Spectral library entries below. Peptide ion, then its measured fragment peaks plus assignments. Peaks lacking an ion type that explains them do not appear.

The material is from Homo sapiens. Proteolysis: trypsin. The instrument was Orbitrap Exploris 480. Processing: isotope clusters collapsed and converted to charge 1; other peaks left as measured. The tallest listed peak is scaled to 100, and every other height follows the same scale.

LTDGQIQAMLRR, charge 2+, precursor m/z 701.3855
112.087 1 Imm-R-NH3
175.119 6 y1
187.144 2 a2
215.139 2 b2
301.114 1 internal-DGQ
515.246 1 b5
558.319 1 y4-NH3
629.357 2 y5-NH3
757.414 5 y6-NH3
774.441 1 y6
870.498 4 y7-NH3
1055.579 2 y9-NH3
1072.605 32 y9
1170.604 3 y10-NH3
1187.634 3 y10
1227.653 2 b11
1271.652 1 y11-NH3
1288.683 3 y11
1401.763 100 parent
Confidence: firm, 99%

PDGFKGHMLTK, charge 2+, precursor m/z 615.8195
110.071 4 Imm-H
120.080 10 Imm-F
129.102 55 y1-H2O
130.086 16 y1-NH3
147.112 33 y1
185.091 19 a2
213.086 27 b2
230.149 12 y2-H2O
248.160 48 y2
270.107 21 b3
326.127 11 internal-GHM
361.244 14 y3
389.181 23 a4
417.175 9 b4
439.210 7 internal-GHML
492.283 11 y4
545.271 5 b5
606.811 15 parent-H2O^2
607.305 13 parent-NH3^2
629.343 6 y5
668.352 8 y6-H2O
686.363 39 y6
711.357 5 a7
739.351 12 b7
796.444 4 y7-H2O
814.458 32 y7
870.390 35 b8
955.479 18 a9
961.523 10 y8
983.473 36 b9
1018.548 59 y9
1066.510 12 b10-H2O
1084.522 16 b10
1115.559 10 y10-H2O
1133.576 53 y10
1230.625 100 parent
Confidence: firm, 99%